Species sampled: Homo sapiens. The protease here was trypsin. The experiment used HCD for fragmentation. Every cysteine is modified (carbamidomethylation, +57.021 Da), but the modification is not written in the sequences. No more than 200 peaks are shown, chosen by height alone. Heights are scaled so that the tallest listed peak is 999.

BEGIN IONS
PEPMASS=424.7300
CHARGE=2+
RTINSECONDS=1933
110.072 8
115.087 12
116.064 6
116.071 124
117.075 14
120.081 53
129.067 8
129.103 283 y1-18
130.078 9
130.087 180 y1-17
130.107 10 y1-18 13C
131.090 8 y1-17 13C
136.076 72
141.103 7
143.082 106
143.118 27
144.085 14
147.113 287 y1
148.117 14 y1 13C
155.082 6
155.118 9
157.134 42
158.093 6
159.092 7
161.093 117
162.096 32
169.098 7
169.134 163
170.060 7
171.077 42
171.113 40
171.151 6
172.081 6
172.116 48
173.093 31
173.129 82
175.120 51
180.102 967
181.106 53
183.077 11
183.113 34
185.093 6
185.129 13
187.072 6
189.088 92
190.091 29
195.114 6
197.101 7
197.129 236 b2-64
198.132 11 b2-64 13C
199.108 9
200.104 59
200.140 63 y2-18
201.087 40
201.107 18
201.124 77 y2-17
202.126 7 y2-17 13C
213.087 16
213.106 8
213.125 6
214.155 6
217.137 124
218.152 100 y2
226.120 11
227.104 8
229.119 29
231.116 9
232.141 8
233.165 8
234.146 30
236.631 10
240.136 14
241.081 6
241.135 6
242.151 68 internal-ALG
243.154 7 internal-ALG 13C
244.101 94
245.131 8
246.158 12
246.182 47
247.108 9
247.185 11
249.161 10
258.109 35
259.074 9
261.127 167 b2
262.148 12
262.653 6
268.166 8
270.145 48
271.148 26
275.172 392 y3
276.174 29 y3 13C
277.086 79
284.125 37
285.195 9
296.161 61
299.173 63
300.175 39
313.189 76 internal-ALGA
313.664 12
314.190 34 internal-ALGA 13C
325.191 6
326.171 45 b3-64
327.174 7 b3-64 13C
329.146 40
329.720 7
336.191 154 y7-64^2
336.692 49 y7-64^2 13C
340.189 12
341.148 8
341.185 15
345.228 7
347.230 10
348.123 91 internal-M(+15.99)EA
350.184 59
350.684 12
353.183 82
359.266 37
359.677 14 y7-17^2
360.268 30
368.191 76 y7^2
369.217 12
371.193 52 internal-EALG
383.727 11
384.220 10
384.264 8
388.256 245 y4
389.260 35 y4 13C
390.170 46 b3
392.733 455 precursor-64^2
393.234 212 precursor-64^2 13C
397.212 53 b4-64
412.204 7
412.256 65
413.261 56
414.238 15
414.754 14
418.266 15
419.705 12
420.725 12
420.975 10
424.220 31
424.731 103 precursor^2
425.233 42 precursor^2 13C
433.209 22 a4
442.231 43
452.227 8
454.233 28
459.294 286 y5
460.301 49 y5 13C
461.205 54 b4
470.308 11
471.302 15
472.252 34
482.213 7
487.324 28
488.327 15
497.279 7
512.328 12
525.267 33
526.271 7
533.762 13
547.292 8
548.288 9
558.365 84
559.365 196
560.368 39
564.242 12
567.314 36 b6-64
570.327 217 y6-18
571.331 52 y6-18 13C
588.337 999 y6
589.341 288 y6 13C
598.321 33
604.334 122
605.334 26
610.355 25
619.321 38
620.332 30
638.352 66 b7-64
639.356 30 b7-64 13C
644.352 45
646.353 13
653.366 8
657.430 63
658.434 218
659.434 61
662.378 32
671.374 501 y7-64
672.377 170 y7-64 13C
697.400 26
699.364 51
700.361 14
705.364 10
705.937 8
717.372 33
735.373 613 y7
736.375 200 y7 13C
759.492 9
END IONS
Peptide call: LM(+15.99)EALGAK
Reliability: good
Mods: oxidation on M2; Molecular formula: C36H65N9O12S; Calculated monoisotopic mass: 847.4473 Da; Bond coverage: 7 of 7; Protein match: Renin (REN, P00797); Residues the ladder does not order: none